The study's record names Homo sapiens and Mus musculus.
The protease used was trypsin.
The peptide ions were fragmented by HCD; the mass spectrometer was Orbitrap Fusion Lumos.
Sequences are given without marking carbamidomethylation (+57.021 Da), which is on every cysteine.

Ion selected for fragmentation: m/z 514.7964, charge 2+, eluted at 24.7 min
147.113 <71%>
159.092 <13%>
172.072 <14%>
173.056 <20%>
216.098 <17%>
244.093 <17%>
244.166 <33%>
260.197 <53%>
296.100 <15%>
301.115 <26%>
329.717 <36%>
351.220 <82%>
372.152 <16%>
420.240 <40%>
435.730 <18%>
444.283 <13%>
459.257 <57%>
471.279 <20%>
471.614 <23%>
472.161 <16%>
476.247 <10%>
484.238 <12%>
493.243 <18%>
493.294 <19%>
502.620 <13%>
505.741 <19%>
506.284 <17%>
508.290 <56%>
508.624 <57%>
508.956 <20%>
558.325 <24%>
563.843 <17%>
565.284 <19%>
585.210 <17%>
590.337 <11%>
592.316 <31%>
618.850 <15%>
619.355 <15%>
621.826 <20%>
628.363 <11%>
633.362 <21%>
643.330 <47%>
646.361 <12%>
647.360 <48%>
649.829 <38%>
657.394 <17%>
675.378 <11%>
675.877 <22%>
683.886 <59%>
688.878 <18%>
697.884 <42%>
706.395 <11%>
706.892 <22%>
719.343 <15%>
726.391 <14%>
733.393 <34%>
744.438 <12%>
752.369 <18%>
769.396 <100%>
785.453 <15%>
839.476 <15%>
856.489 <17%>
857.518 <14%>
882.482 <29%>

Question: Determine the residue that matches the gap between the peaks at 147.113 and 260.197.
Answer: A difference of 113.084 is observed; it matches leucine or isoleucine (L/I), residue mass 113.084.

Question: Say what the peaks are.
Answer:
y(1)	147.113
b(1)	172.072
y(2)	260.197
prec-NH3++	506.284
y(6)	744.438
b(6)-NH3	752.369
b(6)	769.396
y(7)	857.518
b(7)	882.482

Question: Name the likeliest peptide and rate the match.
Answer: [Carbamyl]-QIVRNDIK (85%)

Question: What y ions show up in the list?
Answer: y1, y2, y6 and y7.